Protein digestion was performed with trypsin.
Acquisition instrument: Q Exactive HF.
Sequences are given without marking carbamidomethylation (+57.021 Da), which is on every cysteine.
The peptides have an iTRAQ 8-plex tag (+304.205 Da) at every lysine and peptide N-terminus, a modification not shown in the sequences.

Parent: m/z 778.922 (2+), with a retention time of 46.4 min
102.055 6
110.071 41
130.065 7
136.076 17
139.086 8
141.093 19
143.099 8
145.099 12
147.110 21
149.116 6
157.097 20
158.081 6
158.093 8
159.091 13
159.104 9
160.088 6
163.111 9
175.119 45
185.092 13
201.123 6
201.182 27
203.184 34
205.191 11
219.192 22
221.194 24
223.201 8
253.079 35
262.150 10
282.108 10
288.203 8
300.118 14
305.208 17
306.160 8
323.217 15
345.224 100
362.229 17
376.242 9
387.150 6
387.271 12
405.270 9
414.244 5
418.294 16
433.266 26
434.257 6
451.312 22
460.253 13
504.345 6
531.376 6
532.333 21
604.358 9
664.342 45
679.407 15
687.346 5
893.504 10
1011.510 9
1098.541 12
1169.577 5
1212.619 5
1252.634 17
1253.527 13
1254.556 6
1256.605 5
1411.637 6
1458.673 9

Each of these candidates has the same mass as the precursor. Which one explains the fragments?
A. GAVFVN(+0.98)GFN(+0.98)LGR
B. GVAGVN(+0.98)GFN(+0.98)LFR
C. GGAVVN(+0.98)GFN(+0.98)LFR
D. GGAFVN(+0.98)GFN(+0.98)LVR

Choose A, GAVFVN(+0.98)GFN(+0.98)LGR.

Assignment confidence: firm, 98%
Fragment assignments: y1-NH3 at 158.09, y1 at 175.12, y3 at 345.22, b1 at 362.23, b2 at 433.27, y4 at 460.25, a3 at 504.35, b3 at 532.33, y6 at 664.34, b4 at 679.41, b6 at 893.50, b9 at 1212.62